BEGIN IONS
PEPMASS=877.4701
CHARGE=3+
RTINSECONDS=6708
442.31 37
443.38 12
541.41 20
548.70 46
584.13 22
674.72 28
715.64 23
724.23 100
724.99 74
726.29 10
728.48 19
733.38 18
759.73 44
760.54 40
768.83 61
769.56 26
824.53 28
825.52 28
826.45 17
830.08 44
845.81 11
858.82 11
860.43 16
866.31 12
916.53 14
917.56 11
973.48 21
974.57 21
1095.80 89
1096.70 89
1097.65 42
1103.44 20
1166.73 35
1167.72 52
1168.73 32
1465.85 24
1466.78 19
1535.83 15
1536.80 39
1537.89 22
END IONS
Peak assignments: y4 (442.31); y4 13C (443.38); y5 (541.41); y11(2+) (548.70); y12(2+) (584.13); b13(2+) (733.38); b14-18(2+) (759.73); b14(2+) (768.83); y8 (824.53); b16(2+) (860.43); b7 (916.53); b7 13C (917.56); b8 (973.48); y11 (1095.80); y12 (1166.73); b10 (1167.72); b10 13C (1168.73); b14 (1535.83)
Proposed sequence: [TMT6plex]-LSEGEGNGPPPTVAPSSPSVVPVAR 90%
Mods: a TMT 6/10/11-plex tag on the N-terminus | Molecular formula: C112[13C]4H189N30[15N]O38 | Monoisotopic mass: 2629.3914 Da | Error: -1.1 ppm | Matched intensity: 44% | Bonds covered: 9 of 24 | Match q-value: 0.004 | From protein: TBC1 domain family member 2B (TBC1D2B, Q9UPU7) | Organism: Homo sapiens | Residues whose order the peaks leave open: L1-N7, P11-V13, P15-S16, P18-V20, P22-R25

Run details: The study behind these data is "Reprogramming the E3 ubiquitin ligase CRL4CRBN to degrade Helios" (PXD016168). Sample source (organism): Homo sapiens. The sample: run type: fraction series; strain: Jurkat; material: cells; health: T-cell acute lymphoblastic leukemia cell line; time: 4 hours; tmt channels: vehicle (DMSO) x3, ALV1 1 µM, ALV2 1 µM; fraction: 14. Cleavage enzyme: trypsin. The instrument in this experiment was Orbitrap Fusion Lumos; ions were fragmented by CID. The fragment scans are low resolution (about ±0.5 m/z).